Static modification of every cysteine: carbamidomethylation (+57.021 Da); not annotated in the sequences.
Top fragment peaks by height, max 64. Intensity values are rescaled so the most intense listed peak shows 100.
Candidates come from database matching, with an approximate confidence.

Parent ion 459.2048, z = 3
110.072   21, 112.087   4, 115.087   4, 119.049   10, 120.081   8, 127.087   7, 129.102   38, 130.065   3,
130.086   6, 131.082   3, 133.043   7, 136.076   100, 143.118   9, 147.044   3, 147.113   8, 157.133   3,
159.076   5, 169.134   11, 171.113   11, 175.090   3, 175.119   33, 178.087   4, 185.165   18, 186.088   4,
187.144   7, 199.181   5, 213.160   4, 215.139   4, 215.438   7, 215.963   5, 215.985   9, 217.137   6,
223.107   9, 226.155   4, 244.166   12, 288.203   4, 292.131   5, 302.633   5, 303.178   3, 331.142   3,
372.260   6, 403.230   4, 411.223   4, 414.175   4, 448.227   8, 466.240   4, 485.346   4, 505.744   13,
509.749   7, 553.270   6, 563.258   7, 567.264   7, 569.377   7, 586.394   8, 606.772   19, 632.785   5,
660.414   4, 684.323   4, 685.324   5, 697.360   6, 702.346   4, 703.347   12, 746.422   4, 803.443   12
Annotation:
175.119 → y1 +R
303.178 → y2 +Q
466.240 → y3 +Y
553.270 → y4 +S
448.227 → y6++ +RW
505.744 → y7++ +D
563.258 → y8++ +D
606.772 → y9++ +S
223.107 → a2
112.087 → R-NH3 immonium
136.076 → Y immonium
Proposed sequence: YSDDRWSYQR (very high, 99%)
Chemical formula: C60H82N18O20
Calculated mass: 1374.5953 Da
Mass error: -2.0 ppm
Explained intensity: 36%
Bonds covered: 8 of 9
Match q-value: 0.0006
Protein match: Peptide N-acetyl-beta-D-glucosaminyl asparaginase amidase A N-terminal domain-containing protein (LOC100827064, I1HJQ7)
Protein positions: 566-575
Measured neutral mass: 1374.593 Da

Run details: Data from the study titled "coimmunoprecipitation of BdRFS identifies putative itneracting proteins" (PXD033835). The sample originates from Brachypodium distachyon. The sample: material: leaf; health: healthy; extract: co-immunoprecipitation eluate, in-gel trypsin digest. Peptides were generated by digestion with trypsin. Measured on Q Exactive HF (HCD).